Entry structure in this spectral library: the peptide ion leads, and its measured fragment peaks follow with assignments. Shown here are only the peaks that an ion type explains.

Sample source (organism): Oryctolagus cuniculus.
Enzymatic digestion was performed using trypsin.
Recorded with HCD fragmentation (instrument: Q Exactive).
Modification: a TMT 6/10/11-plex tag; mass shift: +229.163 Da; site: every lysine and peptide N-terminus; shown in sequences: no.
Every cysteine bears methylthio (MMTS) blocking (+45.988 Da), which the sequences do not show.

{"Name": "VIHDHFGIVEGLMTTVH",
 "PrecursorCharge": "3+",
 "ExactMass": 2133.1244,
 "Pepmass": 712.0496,
 "msms": [[104.053, 8, "Imm-M"], [110.072, 100, "Imm-H"], [120.081, 6, "Imm-F"], [156.077, 74, "y1"], [187.071, 2, "internal EG"], [201.123, 1, "internal TV"], [215.085, 2, "internal MT-H2O"], [225.098, 6, "internal HD-CO"], [230.170, 8, "intact tag"], [233.095, 2, "internal MT"], [237.134, 2, "y2-H2O"], [253.093, 4, "internal HD"], [255.145, 11, "y2"], [257.139, 2, "internal HF-CO"], [285.135, 2, "internal HF"], [286.139, 5, "internal VEG"], [290.194, 2, "b3(2+)"], [300.155, 2, "internal EGL"], [301.243, 5, "a1"], [318.181, 2, "internal FGI"], [329.238, 11, "b1"], [347.708, 6, "b4(2+)"], [356.193, 4, "y3"], [407.232, 3, "b5-H2O(2+)"], [414.328, 2, "a2"], [416.237, 24, "b5(2+)"], [442.322, 13, "b2"], [457.242, 2, "y4"], [480.767, 2, "b6-H2O(2+)"], [489.772, 5, "b6(2+)"], [509.278, 4, "b7-H2O(2+)"], [518.282, 29, "b7(2+)"], [551.386, 1, "a3"], [574.824, 12, "b8(2+)"], [579.382, 6, "b3"], [588.283, 1, "y5"], [624.359, 7, "b9(2+)"], [688.879, 3, "b10(2+)"], [694.408, 25, "b4"], [708.384, 2, "b11-H2O(2+)"], [717.390, 14, "b11(2+)"], [831.466, 4, "b5"]]}
Estimated probability: 99%